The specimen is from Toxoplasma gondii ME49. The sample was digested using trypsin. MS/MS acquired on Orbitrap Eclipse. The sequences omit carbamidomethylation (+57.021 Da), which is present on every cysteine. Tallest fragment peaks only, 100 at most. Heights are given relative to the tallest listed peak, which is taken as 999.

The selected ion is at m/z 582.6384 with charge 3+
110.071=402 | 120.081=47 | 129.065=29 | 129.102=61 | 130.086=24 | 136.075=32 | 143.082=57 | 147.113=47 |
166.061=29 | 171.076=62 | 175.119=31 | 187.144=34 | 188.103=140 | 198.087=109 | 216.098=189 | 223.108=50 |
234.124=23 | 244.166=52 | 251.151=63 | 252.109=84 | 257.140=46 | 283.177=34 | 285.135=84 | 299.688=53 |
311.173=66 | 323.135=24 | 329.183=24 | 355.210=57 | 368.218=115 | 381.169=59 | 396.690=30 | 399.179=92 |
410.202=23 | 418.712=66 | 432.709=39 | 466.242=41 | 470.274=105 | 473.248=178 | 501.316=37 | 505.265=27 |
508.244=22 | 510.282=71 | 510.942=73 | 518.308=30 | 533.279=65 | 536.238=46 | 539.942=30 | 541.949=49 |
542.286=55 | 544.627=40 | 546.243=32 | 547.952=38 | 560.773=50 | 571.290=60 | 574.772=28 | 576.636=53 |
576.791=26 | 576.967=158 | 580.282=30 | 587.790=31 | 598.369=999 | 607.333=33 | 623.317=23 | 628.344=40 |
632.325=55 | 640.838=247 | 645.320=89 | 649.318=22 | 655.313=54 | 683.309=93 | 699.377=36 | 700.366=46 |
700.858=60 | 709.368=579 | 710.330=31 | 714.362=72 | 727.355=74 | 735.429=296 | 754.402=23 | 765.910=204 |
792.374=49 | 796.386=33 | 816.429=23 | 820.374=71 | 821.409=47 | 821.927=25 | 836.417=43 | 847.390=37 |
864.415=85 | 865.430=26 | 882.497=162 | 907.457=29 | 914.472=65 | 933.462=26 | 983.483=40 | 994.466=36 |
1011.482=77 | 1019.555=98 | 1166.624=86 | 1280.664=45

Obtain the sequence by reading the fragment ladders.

Neutral precursor mass: 1744.893 Da, from m/z 582.6384 at charge 3+.

Beginning at water plus a proton (19.018), read the y ions from the C-terminus:
y1 147.113: +128.095 = K
y2 244.166: +97.053 = P
y4 501.316: +257.150 = possibly E + K, or R + T
y5 598.369: +97.053 = P
y6 735.429: +137.060 = H
y7 882.497: +147.068 = F
y8 1019.555: +137.058 = H
y9 1166.624: +147.069 = F
y10 1280.664: +114.040 = N
Subtracting the last y ion from MH+: 465.24 = a gap, not read here

b-ion ladder, read starting at the N-terminus, from a single proton (1.007):
b2 216.098: +215.091 = possibly N + T, or Q + S
b3 329.183: +113.085 = L/I
b4 466.242: +137.059 = H
b5 580.282: +114.040 = N
b6 727.355: +147.073 = F
b7 864.415: +137.060 = H
b8 1011.482: +147.067 = F

Reading, N- to C-terminus: <gap 215.091>LHNFHFHP<gap 257.150>PK (unresolved stretches are given as masses). Mass does not tell L from I, so L stands for either.

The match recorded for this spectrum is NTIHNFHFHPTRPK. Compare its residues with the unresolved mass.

Gap 215.091 -> NT (215.091)
Gap 257.150 -> TR (257.149)
Its calculated mass is 1744.891 Da, and the precursor gives 1744.893.

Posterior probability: 0.99
Labelled peaks: 110.071 (H immonium), 120.081 (F immonium), 129.102 (y1-18), 130.086 (y1-17), 147.113 (y1), 188.103 (a2), 198.087 (b2-18), 216.098 (b2), 244.166 (y2), 251.151 (IH internal), 252.109 (HN internal), 257.140 (FH-28 internal), 285.135 (FH internal), 299.688 (y5^2), 311.173 (b3-18), 329.183 (b3), 355.210 (PTR internal), 368.218 (y6^2), 399.179 (HNF internal), 432.709 (b7^2), 466.242 (b4), 473.248 (y11^3), 501.316 (y4), 510.282 (y8^2), 510.942 (y12^3), 536.238 (HNFH internal), 544.627 (y13^3), 574.772 (b9^2), 576.636 (p-18^3), 576.967 (p-17^3), 580.282 (b5), 598.369 (y5), 632.325 (y10-17^2), 640.838 (y10^2), 700.366 (y11-18^2), 700.858 (y11-17^2), 709.368 (y11^2), 710.330 (b6-17), 727.355 (b6), 735.429 (y6), 765.910 (y12^2), 816.429 (y13^2), 836.417 (a7), 847.390 (b7-17), 864.415 (b7), 882.497 (y7), 983.483 (a8), 1011.482 (b8), 1019.555 (y8), 1166.624 (y9), 1280.664 (y10)